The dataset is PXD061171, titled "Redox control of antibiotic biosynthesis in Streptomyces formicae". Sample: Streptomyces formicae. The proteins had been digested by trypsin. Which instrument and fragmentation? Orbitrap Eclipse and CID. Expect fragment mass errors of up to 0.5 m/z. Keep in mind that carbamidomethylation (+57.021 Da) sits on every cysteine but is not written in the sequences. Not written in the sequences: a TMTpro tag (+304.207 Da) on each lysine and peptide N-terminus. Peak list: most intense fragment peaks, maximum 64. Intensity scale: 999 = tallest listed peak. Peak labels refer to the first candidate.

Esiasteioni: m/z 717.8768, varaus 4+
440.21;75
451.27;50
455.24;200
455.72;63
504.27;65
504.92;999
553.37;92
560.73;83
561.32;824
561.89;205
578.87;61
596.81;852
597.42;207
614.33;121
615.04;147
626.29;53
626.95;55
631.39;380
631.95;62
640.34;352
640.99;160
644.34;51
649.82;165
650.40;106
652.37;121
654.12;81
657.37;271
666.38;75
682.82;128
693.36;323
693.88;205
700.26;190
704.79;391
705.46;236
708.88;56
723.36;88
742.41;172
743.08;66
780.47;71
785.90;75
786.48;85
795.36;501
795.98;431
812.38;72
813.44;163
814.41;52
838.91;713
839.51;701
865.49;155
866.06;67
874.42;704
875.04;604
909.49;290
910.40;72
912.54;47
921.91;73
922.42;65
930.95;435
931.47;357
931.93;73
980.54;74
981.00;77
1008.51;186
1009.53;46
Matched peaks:
440.21  y(4)
553.37  y(5) +L
666.38  y(6) +L
813.44  y(7) +F
912.54  y(8) +V
614.33  y(11)²⁺ +ADE
649.82  y(12)²⁺ +A
693.36  y(13)²⁺ +S
838.91  y(16)²⁺ +SFG
874.42  y(17)²⁺ +A
930.95  y(18)²⁺ +L
654.12  y(19)³⁺ +V
652.37  b(3) +EFA
723.36  b(4) +A
780.47  b(5) +G
909.49  b(6) +E
1008.51  b(7) +V
742.41  b(12)²⁺
785.90  b(13)²⁺ +S
705.46  b(4)-H2O
795.36  y(15)²⁺ or y(7)-H2O
814.41  y(7) 13C
910.40  b(6) 13C
1009.53  b(7) 13C
Peptide: EFAAGEVLASFGSAADEVFLLAHGR
How sure: 0.99
PTMs: only the fixed ones | Formula: C124[13C]7H199N31[15N]2O39 | Error: +0.1 ppm | Cleavages seen: 15 of 24 | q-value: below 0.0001 | From protein: cAMP-binding proteins-catabolite gene activator and regulatory subunit of cAMP-dependent protein kinase (KY5_5379, A0A291QFU9) | Position in protein: 115-139 | Species: Streptomyces formicae